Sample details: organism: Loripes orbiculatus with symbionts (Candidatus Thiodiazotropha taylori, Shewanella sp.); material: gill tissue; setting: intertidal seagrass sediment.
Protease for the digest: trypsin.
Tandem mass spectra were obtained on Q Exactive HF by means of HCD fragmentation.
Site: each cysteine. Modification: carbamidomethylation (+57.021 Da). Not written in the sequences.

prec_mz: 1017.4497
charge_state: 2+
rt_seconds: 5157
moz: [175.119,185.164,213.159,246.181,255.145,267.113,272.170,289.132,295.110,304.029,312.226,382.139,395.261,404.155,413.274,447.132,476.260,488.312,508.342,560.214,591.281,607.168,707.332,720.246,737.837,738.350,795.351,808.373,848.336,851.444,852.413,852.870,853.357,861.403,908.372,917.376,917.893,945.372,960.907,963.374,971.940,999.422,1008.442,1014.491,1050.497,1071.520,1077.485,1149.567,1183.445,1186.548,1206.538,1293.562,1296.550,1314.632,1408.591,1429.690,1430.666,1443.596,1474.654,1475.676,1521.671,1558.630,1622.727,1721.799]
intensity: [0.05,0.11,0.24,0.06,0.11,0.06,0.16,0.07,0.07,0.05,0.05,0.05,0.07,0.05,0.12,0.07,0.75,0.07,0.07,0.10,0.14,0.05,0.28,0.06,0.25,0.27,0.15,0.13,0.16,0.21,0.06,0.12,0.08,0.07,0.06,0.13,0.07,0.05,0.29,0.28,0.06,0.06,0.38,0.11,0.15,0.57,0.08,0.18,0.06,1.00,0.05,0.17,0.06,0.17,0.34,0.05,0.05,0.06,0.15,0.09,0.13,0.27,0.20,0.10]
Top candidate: ISEDDCKN(+0.98)GYLFDGFPR
Estimated confidence: very strong
Next best: nothing close
Modified residues: deamidation on N8; Elemental formula: C89H128N22O31S; Theoretical neutral mass: 2032.8837 Da; Precursor error: +0.6 ppm; Matched intensity: 65%; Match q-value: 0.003; Protein: Adenylate kinase (adk, A0A9E4U0F0); Observed mass: 2032.885 Da; Stretches of unproven order: G14-F15
Explained peaks:
y_1	175.119
y_2	272.170
y_4	476.260
y_5	591.281
y_6	738.350
y_7	851.444
y_8	1014.491
y_9	1071.520
y_10	1186.548
y_11	1314.632
y_12	1474.654
y_12(2+)	737.837
y_13(2+)	795.351
y_14(2+)	852.870
y_15(2+)	917.376
y_16(2+)	960.907
b_5	560.214
b_6	720.246
b_7	848.336
b_8	963.374
b_10	1183.445
b_11	1296.550
b_12	1443.596
b_13	1558.630
y_2-NH3	255.145
y_15-H2O(2+)	908.372
b_8-H2O	945.372
p-H2O(2+)	1008.442
int CK	289.132
int DCK	404.155
int SEDD	447.132